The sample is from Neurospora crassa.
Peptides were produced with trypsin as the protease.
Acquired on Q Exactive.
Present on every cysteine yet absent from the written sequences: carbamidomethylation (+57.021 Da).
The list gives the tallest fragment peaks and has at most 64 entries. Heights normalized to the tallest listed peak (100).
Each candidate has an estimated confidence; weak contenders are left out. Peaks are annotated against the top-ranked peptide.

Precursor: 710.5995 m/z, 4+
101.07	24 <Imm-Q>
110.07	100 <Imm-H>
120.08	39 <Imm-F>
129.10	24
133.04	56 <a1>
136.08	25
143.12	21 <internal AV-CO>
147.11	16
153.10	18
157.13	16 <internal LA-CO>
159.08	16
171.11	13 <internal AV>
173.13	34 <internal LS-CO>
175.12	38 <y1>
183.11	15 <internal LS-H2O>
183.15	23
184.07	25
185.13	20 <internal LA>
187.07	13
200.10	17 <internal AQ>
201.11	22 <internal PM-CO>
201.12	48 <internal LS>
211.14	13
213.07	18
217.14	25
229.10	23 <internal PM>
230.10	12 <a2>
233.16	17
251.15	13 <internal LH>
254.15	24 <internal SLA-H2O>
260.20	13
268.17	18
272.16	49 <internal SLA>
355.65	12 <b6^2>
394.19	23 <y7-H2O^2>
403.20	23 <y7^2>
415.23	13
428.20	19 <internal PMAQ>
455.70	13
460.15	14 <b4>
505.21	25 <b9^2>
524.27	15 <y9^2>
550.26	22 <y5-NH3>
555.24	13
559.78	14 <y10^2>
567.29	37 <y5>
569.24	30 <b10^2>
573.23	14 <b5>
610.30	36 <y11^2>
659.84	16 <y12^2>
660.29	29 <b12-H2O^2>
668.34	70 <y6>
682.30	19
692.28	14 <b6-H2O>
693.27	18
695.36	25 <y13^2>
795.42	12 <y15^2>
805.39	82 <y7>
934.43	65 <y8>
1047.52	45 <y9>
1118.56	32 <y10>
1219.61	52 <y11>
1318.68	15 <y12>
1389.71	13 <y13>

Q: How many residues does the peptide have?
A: It has 26 residues.

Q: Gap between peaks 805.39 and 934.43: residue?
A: The difference is 129.04, which corresponds to glutamate (E), residue mass 129.04.

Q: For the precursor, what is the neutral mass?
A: In daltons, 2838.369, from (m/z − 1.00728) × 4.

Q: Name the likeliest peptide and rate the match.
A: CPSDLHPMAQLSLAVTALEHTSSFAR
Confidence: confident
Competing matches: none

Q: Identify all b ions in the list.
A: b4, b5, b6, b9 and b10.